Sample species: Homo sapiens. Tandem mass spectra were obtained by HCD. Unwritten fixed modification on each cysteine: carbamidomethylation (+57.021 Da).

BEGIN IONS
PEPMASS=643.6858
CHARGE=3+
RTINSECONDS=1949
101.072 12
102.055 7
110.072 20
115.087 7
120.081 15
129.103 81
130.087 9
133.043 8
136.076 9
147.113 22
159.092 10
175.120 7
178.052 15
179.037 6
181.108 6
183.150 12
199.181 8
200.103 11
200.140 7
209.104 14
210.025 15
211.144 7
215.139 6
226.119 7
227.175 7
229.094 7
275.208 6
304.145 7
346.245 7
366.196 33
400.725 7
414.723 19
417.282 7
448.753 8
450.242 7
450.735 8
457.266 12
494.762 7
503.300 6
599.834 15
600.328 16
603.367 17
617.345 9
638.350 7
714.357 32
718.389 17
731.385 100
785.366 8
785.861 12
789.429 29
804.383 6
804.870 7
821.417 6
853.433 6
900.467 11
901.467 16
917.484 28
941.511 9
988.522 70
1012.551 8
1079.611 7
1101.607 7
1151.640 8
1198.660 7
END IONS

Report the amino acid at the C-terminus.
Lysine, symbol K.

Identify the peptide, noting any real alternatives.
KNFINNPLAQADWAAKK
Match confidence: very high, 99%

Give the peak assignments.
imm(Q) = 101.072; imm(F) = 120.081; y1-H2O+ = 129.103; y1-NH3+ = 130.087; y1+ = 147.113; imm(W) = 159.092; int PL-CO = 183.150; int AQ = 200.103; int AK = 200.140; int PL = 211.144; b2-NH3+ = 226.119; int NN = 229.094; y2+ = 275.208; y3+ = 346.245; b6++ = 366.196; b7++ = 414.723; y4+ = 417.282; y8-H2O++ = 450.242; y8-NH3++ = 450.735; y9++ = 494.762; b4+ = 503.300; y11++ = 599.834; y5+ = 603.367; b5+ = 617.345; b6-NH3+ = 714.357; y6+ = 718.389; b6+ = 731.385; y7+ = 789.429; y8-NH3+ = 900.467; y8+ = 917.484; y9+ = 988.522; b9+ = 1012.551; y10+ = 1101.607; y11+ = 1198.660

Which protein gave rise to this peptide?
Myosin-9 (MYH9, P35579), residues 14 to 30.

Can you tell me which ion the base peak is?
The peak at m/z 731.385 belongs to b6+, i.e. the first 6 residues (KNFINN), charge 1+.

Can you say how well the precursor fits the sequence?
The calculated value is m/z 643.6829, and the resulting error is +4.5 ppm.

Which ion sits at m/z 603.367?
m/z 603.367 corresponds to y5+, i.e. the last 5 residues (WAAKK), charge 1+.